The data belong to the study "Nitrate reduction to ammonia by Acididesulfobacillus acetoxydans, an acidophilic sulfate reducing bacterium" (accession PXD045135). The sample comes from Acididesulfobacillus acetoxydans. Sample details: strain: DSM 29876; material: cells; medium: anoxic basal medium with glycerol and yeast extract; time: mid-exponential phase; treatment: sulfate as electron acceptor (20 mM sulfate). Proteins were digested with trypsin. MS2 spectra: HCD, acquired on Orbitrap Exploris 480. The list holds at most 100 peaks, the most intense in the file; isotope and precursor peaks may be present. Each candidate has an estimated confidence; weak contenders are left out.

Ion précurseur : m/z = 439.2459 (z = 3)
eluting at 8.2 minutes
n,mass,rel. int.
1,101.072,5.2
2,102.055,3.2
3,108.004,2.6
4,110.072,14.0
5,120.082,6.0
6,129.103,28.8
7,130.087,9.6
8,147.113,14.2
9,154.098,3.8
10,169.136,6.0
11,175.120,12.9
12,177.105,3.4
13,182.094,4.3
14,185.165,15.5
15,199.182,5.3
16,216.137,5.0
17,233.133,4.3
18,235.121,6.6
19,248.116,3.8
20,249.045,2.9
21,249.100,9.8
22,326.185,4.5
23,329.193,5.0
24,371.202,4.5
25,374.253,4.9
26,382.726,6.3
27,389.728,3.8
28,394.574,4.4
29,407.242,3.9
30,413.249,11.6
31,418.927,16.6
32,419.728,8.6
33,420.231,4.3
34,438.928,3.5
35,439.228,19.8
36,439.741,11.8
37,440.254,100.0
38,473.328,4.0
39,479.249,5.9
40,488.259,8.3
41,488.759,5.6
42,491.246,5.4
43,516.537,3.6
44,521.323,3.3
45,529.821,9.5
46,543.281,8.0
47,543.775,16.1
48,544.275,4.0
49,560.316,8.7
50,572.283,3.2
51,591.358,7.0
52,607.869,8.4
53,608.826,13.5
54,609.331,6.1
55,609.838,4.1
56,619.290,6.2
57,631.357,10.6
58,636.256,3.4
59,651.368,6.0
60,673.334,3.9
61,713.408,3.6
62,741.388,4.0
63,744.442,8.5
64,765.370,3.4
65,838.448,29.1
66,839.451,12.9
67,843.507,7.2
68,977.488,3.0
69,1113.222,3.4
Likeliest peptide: VLQHPHISAGEK, probability 99%
Formula: C58H94N18O17 | Theoretical neutral mass: 1314.7044 Da | Error: +8.7 ppm | Backbone bonds with an ion: 6 of 11 | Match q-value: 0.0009 | Taxon: Acididesulfobacillus acetoxydans | Precursor neutral mass: 1314.716 Da
Fragment matches: y1 (147.113), y5 (491.246), y7 (741.388), y7++ (371.202), y8 (838.448), y8++ (419.728), y9++ (488.259), y11++ (608.826), b7++ (413.249), y1-H2O (129.103), y1-NH3 (130.087), y9-H2O++ (479.249), y10-H2O++ (543.281), y10-NH3++ (543.775), a2 (185.165), imm Q (101.072), imm E (102.055), imm H (110.072), y8++ iso1 (420.231), y9++ iso1 (488.759), y10-NH3++ iso1 (544.275), y11++ iso1 (609.331), y11++ iso2 (609.838), y8 iso1 (839.451)